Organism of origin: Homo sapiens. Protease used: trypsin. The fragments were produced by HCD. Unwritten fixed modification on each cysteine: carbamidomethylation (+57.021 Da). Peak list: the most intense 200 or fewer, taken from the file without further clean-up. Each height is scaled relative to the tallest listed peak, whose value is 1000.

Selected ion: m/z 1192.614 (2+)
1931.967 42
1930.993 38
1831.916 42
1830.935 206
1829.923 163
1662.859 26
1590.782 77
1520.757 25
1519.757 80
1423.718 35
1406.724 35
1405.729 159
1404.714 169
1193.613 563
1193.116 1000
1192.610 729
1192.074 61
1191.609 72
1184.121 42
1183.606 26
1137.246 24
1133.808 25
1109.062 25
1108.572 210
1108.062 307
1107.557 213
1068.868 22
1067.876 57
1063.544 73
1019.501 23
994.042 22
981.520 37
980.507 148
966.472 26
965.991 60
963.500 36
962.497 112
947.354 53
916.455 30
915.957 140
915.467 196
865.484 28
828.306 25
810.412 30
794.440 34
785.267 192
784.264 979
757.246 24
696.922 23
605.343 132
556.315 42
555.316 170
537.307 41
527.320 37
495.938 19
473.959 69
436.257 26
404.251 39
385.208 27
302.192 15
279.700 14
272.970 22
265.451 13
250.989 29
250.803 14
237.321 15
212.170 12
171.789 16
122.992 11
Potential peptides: {"GLPSVTPAAADPLMTPELADVYR": "90%"}
Modifications: none; Source protein: Ameloblastin (AMBN, Q9NP70); Protein positions: 374-396
Peak labels:
385.208  int PSVT
436.257  b5-H2O
527.320  a6
537.307  b6-H2O
555.316  b6
556.315  b6 isotope
794.440  b9
865.484  b10
915.467  y17++
962.497  y8
963.500  y8 isotope
965.991  y18++
980.507  b11
1063.544  y9
1107.557  y21++
1108.062  y21++ isotope
1108.572  y21++ 2nd isotope
1183.606  precursor-H2O++
1184.121  precursor-NH3++
1192.610  precursor++
1193.116  precursor++ isotope
1193.613  precursor++ 2nd isotope
1404.714  y12
1405.729  y12 isotope
1406.724  y12 2nd isotope
1519.757  b16
1520.757  b16 isotope
1590.782  y14
1829.923  y17
1830.935  y17 isotope
1930.993  y18